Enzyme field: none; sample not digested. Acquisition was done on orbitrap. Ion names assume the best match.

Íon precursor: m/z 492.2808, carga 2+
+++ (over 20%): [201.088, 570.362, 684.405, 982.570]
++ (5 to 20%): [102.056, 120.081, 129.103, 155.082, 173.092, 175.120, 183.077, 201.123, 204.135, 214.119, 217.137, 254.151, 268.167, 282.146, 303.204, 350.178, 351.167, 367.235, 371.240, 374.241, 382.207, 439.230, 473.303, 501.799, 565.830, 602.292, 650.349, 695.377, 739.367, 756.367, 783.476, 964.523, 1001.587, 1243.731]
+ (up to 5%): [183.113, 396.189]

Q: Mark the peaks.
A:
204.135 → y2 +GK
303.204 → y3 +V
374.241 → y4 +A
570.362 → y6 +PV
684.405 → y7 +N
783.476 → y8 +V
201.088 → b2 +EA
129.103 → y1-H2O
183.077 → b2-H2O
282.146 → b3-H2O
396.189 → b4-H2O
102.056 → a1
173.092 → a2
214.119 → int VN
268.167 → int PVA
367.235 → int PVAV
382.207 → int AVNP

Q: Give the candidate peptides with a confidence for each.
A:
1. EAVNPVAVGK (confidence 99%)

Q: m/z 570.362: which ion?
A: The annotation at m/z 570.362 is y6, which stands for the last 6 residues (PVAVGK), charge 1+.

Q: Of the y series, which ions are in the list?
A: y2, y3, y4, y6, y7 and y8.